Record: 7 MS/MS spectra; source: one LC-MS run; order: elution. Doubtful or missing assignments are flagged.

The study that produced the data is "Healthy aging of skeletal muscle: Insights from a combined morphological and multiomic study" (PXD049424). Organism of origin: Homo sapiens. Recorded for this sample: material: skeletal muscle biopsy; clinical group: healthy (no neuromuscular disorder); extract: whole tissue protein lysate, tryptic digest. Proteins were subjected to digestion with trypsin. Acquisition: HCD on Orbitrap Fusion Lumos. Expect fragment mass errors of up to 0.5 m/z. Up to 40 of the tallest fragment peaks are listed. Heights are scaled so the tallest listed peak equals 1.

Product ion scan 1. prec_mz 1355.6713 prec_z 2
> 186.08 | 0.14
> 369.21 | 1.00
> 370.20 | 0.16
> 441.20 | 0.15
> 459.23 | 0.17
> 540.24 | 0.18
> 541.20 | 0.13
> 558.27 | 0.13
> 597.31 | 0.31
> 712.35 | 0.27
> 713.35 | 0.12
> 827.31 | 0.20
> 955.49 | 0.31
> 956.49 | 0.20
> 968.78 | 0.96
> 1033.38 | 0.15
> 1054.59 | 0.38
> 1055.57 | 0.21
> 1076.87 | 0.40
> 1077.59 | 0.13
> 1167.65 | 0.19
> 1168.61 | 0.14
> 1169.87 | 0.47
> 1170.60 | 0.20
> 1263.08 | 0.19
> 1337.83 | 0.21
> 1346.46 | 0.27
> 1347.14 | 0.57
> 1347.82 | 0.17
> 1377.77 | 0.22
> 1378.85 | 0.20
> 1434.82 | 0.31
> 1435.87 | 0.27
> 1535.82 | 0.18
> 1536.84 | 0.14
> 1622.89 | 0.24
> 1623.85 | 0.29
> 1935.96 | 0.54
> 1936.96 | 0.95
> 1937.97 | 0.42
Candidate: NAADSVSEPSESTGPIIVKDDVEPPR as its M+1 isotope
Probability: 0.99
Competing matches: none
Precursor neutral mass: 2709.328 Da (M+1 peak)
Ions assigned:
> 186.08 | 0.14 (b_2)
> 369.21 | 1.00 (y_3)
> 370.20 | 0.16 (y_3 isotope)
> 441.20 | 0.15 (b_5-H2O)
> 459.23 | 0.17 (b_5)
> 540.24 | 0.18 (b_6-H2O)
> 541.20 | 0.13 (n/a)
> 558.27 | 0.13 (b_6)
> 597.31 | 0.31 (y_5)
> 712.35 | 0.27 (y_6)
> 713.35 | 0.12 (y_6 isotope)
> 827.31 | 0.20 (y_7)
> 955.49 | 0.31 (y_8)
> 956.49 | 0.20 (y_8 isotope)
> 968.78 | 0.96 (y_18++)
> 1033.38 | 0.15 (y_19++)
> 1054.59 | 0.38 (y_9)
> 1055.57 | 0.21 (y_9 isotope)
> 1076.87 | 0.40 (y_20++)
> 1077.59 | 0.13 (n/a)
> 1167.65 | 0.19 (y_10)
> 1168.61 | 0.14 (y_10 isotope)
> 1169.87 | 0.47 (y_22++)
> 1170.60 | 0.20 (n/a)
> 1263.08 | 0.19 (y_24++)
> 1337.83 | 0.21 (n/a)
> 1346.46 | 0.27 (prec-H2O++)
> 1347.14 | 0.57 (prec-NH3++)
> 1347.82 | 0.17 (n/a)
> 1377.77 | 0.22 (y_12)
> 1378.85 | 0.20 (y_12 isotope)
> 1434.82 | 0.31 (y_13)
> 1435.87 | 0.27 (y_13 isotope)
> 1535.82 | 0.18 (y_14)
> 1536.84 | 0.14 (y_14 isotope)
> 1622.89 | 0.24 (y_15)
> 1623.85 | 0.29 (y_15 isotope)
> 1935.96 | 0.54 (y_18)
> 1936.96 | 0.95 (n/a)
> 1937.97 | 0.42 (n/a)

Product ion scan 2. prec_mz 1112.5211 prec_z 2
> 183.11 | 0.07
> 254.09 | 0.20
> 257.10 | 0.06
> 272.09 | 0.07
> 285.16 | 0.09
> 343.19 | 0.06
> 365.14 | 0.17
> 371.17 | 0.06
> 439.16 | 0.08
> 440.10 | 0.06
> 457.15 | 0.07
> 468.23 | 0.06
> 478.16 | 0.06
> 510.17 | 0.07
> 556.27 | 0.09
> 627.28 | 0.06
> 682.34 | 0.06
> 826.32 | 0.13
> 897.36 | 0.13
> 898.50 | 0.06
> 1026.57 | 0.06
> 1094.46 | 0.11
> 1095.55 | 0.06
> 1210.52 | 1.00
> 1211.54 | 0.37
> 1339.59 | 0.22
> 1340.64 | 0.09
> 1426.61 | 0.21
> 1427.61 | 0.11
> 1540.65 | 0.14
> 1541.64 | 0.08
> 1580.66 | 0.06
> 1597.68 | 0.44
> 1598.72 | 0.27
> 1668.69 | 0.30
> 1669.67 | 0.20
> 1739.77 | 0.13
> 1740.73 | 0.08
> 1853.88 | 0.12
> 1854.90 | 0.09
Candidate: VTAVNAAGNSEPSEASNFISCR
Probability: 0.99
Competing matches: none
Error: +2.3 ppm
Precursor neutral mass: 2223.028 Da
Ions assigned:
> 183.11 | 0.07 (b_2-H2O)
> 254.09 | 0.20 (b_3-H2O)
> 257.10 | 0.06 (n/a)
> 272.09 | 0.07 (b_3)
> 285.16 | 0.09 (n/a)
> 343.19 | 0.06 (a_4)
> 365.14 | 0.17 (y_3)
> 371.17 | 0.06 (b_4)
> 439.16 | 0.08 (n/a)
> 440.10 | 0.06 (n/a)
> 457.15 | 0.07 (a_5)
> 468.23 | 0.06 (b_5-NH3)
> 478.16 | 0.06 (y_4)
> 510.17 | 0.07 (n/a)
> 556.27 | 0.09 (b_6)
> 627.28 | 0.06 (b_7)
> 682.34 | 0.06 (n/a)
> 826.32 | 0.13 (y_7)
> 897.36 | 0.13 (y_8)
> 898.50 | 0.06 (y_8 isotope)
> 1026.57 | 0.06 (y_9)
> 1094.46 | 0.11 (b_12-NH3)
> 1095.55 | 0.06 (n/a)
> 1210.52 | 1.00 (y_11)
> 1211.54 | 0.37 (y_11 isotope)
> 1339.59 | 0.22 (y_12)
> 1340.64 | 0.09 (y_12 isotope)
> 1426.61 | 0.21 (y_13)
> 1427.61 | 0.11 (y_13 isotope)
> 1540.65 | 0.14 (y_14)
> 1541.64 | 0.08 (y_14 isotope)
> 1580.66 | 0.06 (y_15-NH3)
> 1597.68 | 0.44 (y_15)
> 1598.72 | 0.27 (y_15 isotope)
> 1668.69 | 0.30 (y_16)
> 1669.67 | 0.20 (y_16 isotope)
> 1739.77 | 0.13 (y_17)
> 1740.73 | 0.08 (y_17 isotope)
> 1853.88 | 0.12 (y_18)
> 1854.90 | 0.09 (y_18 isotope)

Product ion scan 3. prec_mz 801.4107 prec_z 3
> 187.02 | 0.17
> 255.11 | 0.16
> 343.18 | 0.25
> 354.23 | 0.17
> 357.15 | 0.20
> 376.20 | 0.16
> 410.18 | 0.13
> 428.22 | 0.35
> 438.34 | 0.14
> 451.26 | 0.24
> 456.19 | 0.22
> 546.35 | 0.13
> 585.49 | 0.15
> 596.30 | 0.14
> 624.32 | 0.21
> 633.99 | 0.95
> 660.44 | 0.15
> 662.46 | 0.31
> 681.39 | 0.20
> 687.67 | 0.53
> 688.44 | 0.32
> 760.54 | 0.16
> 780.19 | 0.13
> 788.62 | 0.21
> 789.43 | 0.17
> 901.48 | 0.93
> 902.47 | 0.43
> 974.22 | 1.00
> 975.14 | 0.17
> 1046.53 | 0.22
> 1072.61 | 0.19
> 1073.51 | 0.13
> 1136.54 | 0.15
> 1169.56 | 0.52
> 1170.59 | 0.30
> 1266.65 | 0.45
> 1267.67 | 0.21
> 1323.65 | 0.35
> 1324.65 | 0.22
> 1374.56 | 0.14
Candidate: GEVGLP[+15.9949]GLSGPVGPPGNP[+15.9949]GANGLTGAK
Probability: 0.65
Competing matches: none
Precursor neutral mass: 2401.210 Da
Ions assigned:
> 187.02 | 0.17 (b_2)
> 255.11 | 0.16 (n/a)
> 343.18 | 0.25 (b_4)
> 354.23 | 0.17 (n/a)
> 357.15 | 0.20 (n/a)
> 376.20 | 0.16 (y_4)
> 410.18 | 0.13 (n/a)
> 428.22 | 0.35 (a_5)
> 438.34 | 0.14 (n/a)
> 451.26 | 0.24 (y_10++)
> 456.19 | 0.22 (b_5)
> 546.35 | 0.13 (y_6)
> 585.49 | 0.15 (y_13++)
> 596.30 | 0.14 (n/a)
> 624.32 | 0.21 (n/a)
> 633.99 | 0.95 (y_14++)
> 660.44 | 0.15 (y_7)
> 662.46 | 0.31 (y_15++)
> 681.39 | 0.20 (n/a)
> 687.67 | 0.53 (n/a)
> 688.44 | 0.32 (n/a)
> 760.54 | 0.16 (y_17++)
> 780.19 | 0.13 (n/a)
> 788.62 | 0.21 (y_9 or y_18++)
> 789.43 | 0.17 (n/a)
> 901.48 | 0.93 (y_10)
> 902.47 | 0.43 (y_10 isotope)
> 974.22 | 1.00 (y_22++)
> 975.14 | 0.17 (n/a)
> 1046.53 | 0.22 (n/a)
> 1072.61 | 0.19 (y_12)
> 1073.51 | 0.13 (y_12 isotope)
> 1136.54 | 0.15 (b_13)
> 1169.56 | 0.52 (y_13)
> 1170.59 | 0.30 (y_13 isotope)
> 1266.65 | 0.45 (y_14)
> 1267.67 | 0.21 (y_14 isotope)
> 1323.65 | 0.35 (y_15)
> 1324.65 | 0.22 (y_15 isotope)
> 1374.56 | 0.14 (n/a)

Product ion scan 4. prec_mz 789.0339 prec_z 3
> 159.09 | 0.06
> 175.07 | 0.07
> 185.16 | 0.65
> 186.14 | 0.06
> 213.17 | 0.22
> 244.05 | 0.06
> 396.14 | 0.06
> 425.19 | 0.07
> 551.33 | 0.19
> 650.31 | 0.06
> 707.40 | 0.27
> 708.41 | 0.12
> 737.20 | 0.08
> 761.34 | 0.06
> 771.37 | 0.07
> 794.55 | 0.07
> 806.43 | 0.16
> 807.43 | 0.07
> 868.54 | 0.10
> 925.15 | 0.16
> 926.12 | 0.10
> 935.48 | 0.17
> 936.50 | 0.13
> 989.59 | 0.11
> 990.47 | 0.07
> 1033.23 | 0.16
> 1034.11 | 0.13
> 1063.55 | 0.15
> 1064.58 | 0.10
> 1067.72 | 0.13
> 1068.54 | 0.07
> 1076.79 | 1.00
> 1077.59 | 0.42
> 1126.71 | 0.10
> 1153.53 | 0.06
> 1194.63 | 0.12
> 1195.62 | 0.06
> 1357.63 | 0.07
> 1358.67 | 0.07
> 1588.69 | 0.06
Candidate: LVSSEN[+0.9840]FDDYMKEVGVGFATR
Probability: 0.50
Competing matches: none
Precursor neutral mass: 2364.080 Da
Ions assigned:
> 159.09 | 0.06 (n/a)
> 175.07 | 0.07 (y_1)
> 185.16 | 0.65 (a_2)
> 186.14 | 0.06 (n/a)
> 213.17 | 0.22 (b_2)
> 244.05 | 0.06 (n/a)
> 396.14 | 0.06 (n/a)
> 425.19 | 0.07 (n/a)
> 551.33 | 0.19 (y_5)
> 650.31 | 0.06 (y_6)
> 707.40 | 0.27 (y_7)
> 708.41 | 0.12 (y_7 isotope)
> 737.20 | 0.08 (y_13++)
> 761.34 | 0.06 (b_7-NH3)
> 771.37 | 0.07 (b_13-H2O++)
> 794.55 | 0.07 (y_14++)
> 806.43 | 0.16 (y_8)
> 807.43 | 0.07 (y_8 isotope)
> 868.54 | 0.10 (n/a)
> 925.15 | 0.16 (y_16++)
> 926.12 | 0.10 (n/a)
> 935.48 | 0.17 (y_9)
> 936.50 | 0.13 (n/a)
> 989.59 | 0.11 (n/a)
> 990.47 | 0.07 (n/a)
> 1033.23 | 0.16 (y_18++)
> 1034.11 | 0.13 (n/a)
> 1063.55 | 0.15 (y_10)
> 1064.58 | 0.10 (y_10 isotope)
> 1067.72 | 0.13 (n/a)
> 1068.54 | 0.07 (n/a)
> 1076.79 | 1.00 (y_19++)
> 1077.59 | 0.42 (n/a)
> 1126.71 | 0.10 (y_20++)
> 1153.53 | 0.06 (b_10-H2O)
> 1194.63 | 0.12 (y_11)
> 1195.62 | 0.06 (y_11 isotope)
> 1357.63 | 0.07 (y_12)
> 1358.67 | 0.07 (y_12 isotope)
> 1588.69 | 0.06 (n/a)

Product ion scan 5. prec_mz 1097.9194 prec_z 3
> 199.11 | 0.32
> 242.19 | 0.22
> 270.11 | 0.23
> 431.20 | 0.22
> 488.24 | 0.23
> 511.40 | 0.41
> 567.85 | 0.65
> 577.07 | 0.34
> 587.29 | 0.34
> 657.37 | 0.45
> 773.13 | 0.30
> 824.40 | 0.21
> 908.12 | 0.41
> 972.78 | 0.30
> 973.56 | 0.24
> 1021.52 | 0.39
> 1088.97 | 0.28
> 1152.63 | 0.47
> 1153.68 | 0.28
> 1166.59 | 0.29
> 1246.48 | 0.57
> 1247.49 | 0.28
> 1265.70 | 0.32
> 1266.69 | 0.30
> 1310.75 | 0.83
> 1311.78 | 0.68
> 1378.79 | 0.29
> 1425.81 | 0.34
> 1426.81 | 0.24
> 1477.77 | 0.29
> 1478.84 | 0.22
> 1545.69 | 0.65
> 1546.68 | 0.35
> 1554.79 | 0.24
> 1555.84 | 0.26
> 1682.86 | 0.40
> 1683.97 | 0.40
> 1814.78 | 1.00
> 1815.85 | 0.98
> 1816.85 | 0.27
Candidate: VVIKED[-18.0106]GTQSLIIVPATPSDSGEWTVVAQNR
Probability: 0.20
Competing matches: VVIKEDGT[-18.0106]QSLIIVPATPSDSGEWTVVAQNR, probability 0.10; VVIKE[-18.0106]DGTQSLIIVPATPSDSGEWTVVAQNR, probability 0.05
The doubt is over which residue is modified.
Precursor neutral mass: 3290.736 Da
Ions assigned (best match):
> 199.11 | 0.32 (b_2)
> 242.19 | 0.22 (n/a)
> 270.11 | 0.23 (n/a)
> 431.20 | 0.22 (n/a)
> 488.24 | 0.23 (y_4)
> 511.40 | 0.41 (n/a)
> 567.85 | 0.65 (n/a)
> 577.07 | 0.34 (b_11++)
> 587.29 | 0.34 (y_5)
> 657.37 | 0.45 (n/a)
> 773.13 | 0.30 (n/a)
> 824.40 | 0.21 (b_8)
> 908.12 | 0.41 (y_17++)
> 972.78 | 0.30 (n/a)
> 973.56 | 0.24 (n/a)
> 1021.52 | 0.39 (b_10-H2O)
> 1088.97 | 0.28 (n/a)
> 1152.63 | 0.47 (b_11)
> 1153.68 | 0.28 (b_11 isotope)
> 1166.59 | 0.29 (n/a)
> 1246.48 | 0.57 (y_11)
> 1247.49 | 0.28 (y_11 isotope)
> 1265.70 | 0.32 (b_12)
> 1266.69 | 0.30 (b_12 isotope)
> 1310.75 | 0.83 (n/a)
> 1311.78 | 0.68 (n/a)
> 1378.79 | 0.29 (b_13)
> 1425.81 | 0.34 (n/a)
> 1426.81 | 0.24 (n/a)
> 1477.77 | 0.29 (b_14)
> 1478.84 | 0.22 (b_14 isotope)
> 1545.69 | 0.65 (y_14)
> 1546.68 | 0.35 (y_14 isotope)
> 1554.79 | 0.24 (n/a)
> 1555.84 | 0.26 (n/a)
> 1682.86 | 0.40 (n/a)
> 1683.97 | 0.40 (n/a)
> 1814.78 | 1.00 (y_17)
> 1815.85 | 0.98 (y_17 isotope)
> 1816.85 | 0.27 (n/a)

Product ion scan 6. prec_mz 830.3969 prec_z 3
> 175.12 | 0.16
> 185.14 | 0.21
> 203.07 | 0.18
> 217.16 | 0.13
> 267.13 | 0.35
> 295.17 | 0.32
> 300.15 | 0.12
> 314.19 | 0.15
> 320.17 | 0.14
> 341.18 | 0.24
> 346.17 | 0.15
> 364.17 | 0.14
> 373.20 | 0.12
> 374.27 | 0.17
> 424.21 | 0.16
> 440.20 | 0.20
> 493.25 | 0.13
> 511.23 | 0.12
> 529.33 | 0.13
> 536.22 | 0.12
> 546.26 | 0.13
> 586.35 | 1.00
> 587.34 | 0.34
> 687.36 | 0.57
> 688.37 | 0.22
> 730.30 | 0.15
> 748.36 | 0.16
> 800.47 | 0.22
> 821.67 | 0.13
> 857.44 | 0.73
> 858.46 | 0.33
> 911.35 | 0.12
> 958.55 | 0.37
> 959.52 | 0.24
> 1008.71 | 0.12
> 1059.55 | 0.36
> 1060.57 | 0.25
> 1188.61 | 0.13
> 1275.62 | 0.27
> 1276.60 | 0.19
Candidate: TTEECLAYFGVSETTGLTPDQVK
Probability: 0.99
Competing matches: none
Error: +0.4 ppm
Precursor neutral mass: 2488.169 Da
Ions assigned:
> 175.12 | 0.16 (a_2)
> 185.14 | 0.21 (b_2-H2O)
> 203.07 | 0.18 (b_2)
> 217.16 | 0.13 (n/a)
> 267.13 | 0.35 (n/a)
> 295.17 | 0.32 (n/a)
> 300.15 | 0.12 (n/a)
> 314.19 | 0.15 (b_3-H2O)
> 320.17 | 0.14 (n/a)
> 341.18 | 0.24 (n/a)
> 346.17 | 0.15 (n/a)
> 364.17 | 0.14 (n/a)
> 373.20 | 0.12 (n/a)
> 374.27 | 0.17 (y_3)
> 424.21 | 0.16 (n/a)
> 440.20 | 0.20 (n/a)
> 493.25 | 0.13 (n/a)
> 511.23 | 0.12 (n/a)
> 529.33 | 0.13 (n/a)
> 536.22 | 0.12 (a_5)
> 546.26 | 0.13 (b_5-H2O)
> 586.35 | 1.00 (y_5)
> 587.34 | 0.34 (y_5 isotope)
> 687.36 | 0.57 (y_6)
> 688.37 | 0.22 (y_6 isotope)
> 730.30 | 0.15 (b_7-H2O)
> 748.36 | 0.16 (b_7)
> 800.47 | 0.22 (y_7)
> 821.67 | 0.13 (n/a)
> 857.44 | 0.73 (y_8)
> 858.46 | 0.33 (y_8 isotope)
> 911.35 | 0.12 (b_8)
> 958.55 | 0.37 (y_9)
> 959.52 | 0.24 (y_9 isotope)
> 1008.71 | 0.12 (n/a)
> 1059.55 | 0.36 (y_10)
> 1060.57 | 0.25 (y_10 isotope)
> 1188.61 | 0.13 (y_11)
> 1275.62 | 0.27 (y_12)
> 1276.60 | 0.19 (y_12 isotope)

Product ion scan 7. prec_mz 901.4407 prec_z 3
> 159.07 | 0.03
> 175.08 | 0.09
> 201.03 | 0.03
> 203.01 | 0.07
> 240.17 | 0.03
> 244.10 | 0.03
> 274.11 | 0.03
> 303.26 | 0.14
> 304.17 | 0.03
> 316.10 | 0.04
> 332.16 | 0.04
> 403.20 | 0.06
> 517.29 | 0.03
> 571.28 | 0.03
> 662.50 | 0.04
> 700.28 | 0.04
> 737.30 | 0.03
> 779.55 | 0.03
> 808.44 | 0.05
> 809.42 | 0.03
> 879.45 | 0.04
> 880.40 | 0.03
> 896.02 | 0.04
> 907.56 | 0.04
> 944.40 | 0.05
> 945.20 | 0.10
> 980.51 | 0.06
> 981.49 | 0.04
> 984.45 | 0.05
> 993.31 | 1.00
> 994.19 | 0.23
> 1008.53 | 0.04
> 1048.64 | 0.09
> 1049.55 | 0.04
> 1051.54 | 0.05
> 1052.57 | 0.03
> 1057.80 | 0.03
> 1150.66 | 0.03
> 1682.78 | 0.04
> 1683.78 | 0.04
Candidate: AMLSWEPPLED[-18.0106]GGSEITNYIVDKR
Probability: 0.45
Competing matches: AMLSWEPPLEDGGSE[-18.0106]ITNYIVDKR, probability 0.10; AMLSWEPPLE[-18.0106]DGGSEITNYIVDKR, probability 0.10; AMLSWEPPLEDGGS[-18.0106]EITNYIVDKR, probability 0.10
The doubt is over which residue is modified.
Precursor neutral mass: 2701.300 Da
Ions assigned (best match):
> 159.07 | 0.03 (imm W)
> 175.08 | 0.09 (y_1)
> 201.03 | 0.03 (n/a)
> 203.01 | 0.07 (b_2)
> 240.17 | 0.03 (n/a)
> 244.10 | 0.03 (n/a)
> 274.11 | 0.03 (n/a)
> 303.26 | 0.14 (y_2)
> 304.17 | 0.03 (n/a)
> 316.10 | 0.04 (b_3)
> 332.16 | 0.04 (n/a)
> 403.20 | 0.06 (b_4)
> 517.29 | 0.03 (y_4)
> 571.28 | 0.03 (b_5-H2O)
> 662.50 | 0.04 (y_18+++)
> 700.28 | 0.04 (b_6-H2O)
> 737.30 | 0.03 (n/a)
> 779.55 | 0.03 (n/a)
> 808.44 | 0.05 (n/a)
> 809.42 | 0.03 (n/a)
> 879.45 | 0.04 (n/a)
> 880.40 | 0.03 (n/a)
> 896.02 | 0.04 (y_16++)
> 907.56 | 0.04 (y_7)
> 944.40 | 0.05 (y_17++)
> 945.20 | 0.10 (n/a)
> 980.51 | 0.06 (n/a)
> 981.49 | 0.04 (n/a)
> 984.45 | 0.05 (n/a)
> 993.31 | 1.00 (y_18++)
> 994.19 | 0.23 (n/a)
> 1008.53 | 0.04 (y_8)
> 1048.64 | 0.09 (y_19-H2O++)
> 1049.55 | 0.04 (n/a)
> 1051.54 | 0.05 (n/a)
> 1052.57 | 0.03 (n/a)
> 1057.80 | 0.03 (y_19++)
> 1150.66 | 0.03 (y_20++)
> 1682.78 | 0.04 (n/a)
> 1683.78 | 0.04 (n/a)